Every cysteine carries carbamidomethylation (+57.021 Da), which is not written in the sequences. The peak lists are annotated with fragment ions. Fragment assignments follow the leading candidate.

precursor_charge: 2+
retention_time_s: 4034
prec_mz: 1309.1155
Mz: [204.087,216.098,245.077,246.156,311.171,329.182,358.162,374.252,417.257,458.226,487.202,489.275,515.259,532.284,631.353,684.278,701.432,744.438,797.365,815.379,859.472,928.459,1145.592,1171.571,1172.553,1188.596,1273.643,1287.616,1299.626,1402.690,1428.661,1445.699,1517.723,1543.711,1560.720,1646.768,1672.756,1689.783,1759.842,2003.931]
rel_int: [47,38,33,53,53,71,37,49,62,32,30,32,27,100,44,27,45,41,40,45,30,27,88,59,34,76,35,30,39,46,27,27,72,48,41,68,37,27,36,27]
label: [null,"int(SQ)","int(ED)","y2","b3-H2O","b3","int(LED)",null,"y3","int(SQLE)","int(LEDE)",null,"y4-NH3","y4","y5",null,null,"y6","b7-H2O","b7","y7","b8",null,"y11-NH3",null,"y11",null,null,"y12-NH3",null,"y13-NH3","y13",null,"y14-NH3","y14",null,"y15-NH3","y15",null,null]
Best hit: ISQLEDELEDEQGSNADLVDK(+43.01)AR
Probability: 90%
Not ruled out: none found
Modifications: carbamylation on K21
Chemical formula: C106H173N31O46
Monoisotopic mass: 2616.2151 Da
Precursor error: +0.5 ppm
Bonds covered: 12 of 22
From protein: Myosin motor domain-containing protein (DPMN_026642, A0A9D4RDQ0)
Observed mass: 2616.216 Da

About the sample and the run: The sample was prepared from Dreissena polymorpha. The digest was prepared with trypsin. Data were collected on Q Exactive.